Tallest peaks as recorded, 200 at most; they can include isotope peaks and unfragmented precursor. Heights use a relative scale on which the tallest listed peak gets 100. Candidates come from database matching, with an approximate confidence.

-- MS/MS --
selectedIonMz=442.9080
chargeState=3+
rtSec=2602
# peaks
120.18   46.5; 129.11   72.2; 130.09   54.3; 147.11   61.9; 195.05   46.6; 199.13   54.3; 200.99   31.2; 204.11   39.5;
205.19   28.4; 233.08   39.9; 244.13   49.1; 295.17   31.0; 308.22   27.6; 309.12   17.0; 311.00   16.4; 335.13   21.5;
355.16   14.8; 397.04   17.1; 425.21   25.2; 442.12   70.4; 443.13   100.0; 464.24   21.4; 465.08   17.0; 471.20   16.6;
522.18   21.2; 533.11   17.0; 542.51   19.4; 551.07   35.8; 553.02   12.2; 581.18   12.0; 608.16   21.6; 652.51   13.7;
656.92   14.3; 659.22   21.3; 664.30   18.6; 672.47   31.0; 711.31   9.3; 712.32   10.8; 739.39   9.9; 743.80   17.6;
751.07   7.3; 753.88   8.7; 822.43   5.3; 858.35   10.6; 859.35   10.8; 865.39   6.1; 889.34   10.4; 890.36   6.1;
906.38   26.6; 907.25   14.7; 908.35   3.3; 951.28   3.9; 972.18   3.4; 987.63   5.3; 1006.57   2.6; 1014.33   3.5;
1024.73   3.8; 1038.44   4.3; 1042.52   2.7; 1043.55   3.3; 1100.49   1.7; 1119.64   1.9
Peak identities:
147.11  y1
204.11  y2
335.13  y3
464.24  y4
664.30  y6
397.04  y7++
906.38  y8
1043.55  y9
522.18  y9++
1100.49  y10
551.07  y10++
129.11  y1-H2O
199.13  a2
907.25  y8 isotope
Call: LLGHLESLEMGK, 99%
PTMs: none
Elemental formula: C58H99N15O18S
Calculated mass: 1325.7013 Da
Precursor error: +0.6 ppm
Intensity explained: 30%
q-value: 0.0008
Precursor neutral mass: 1325.702 Da

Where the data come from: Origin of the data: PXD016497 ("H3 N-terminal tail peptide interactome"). The sample originates from Xenopus laevis. Sample details: material: egg extract; extract: biotinylated H3.3 N-terminal tail peptide pull-down, streptavidin beads. The proteins were cleaved with trypsin. MS/MS on Orbitrap Fusion, fragmentation by HCD. Expect fragment mass errors of up to 0.5 m/z.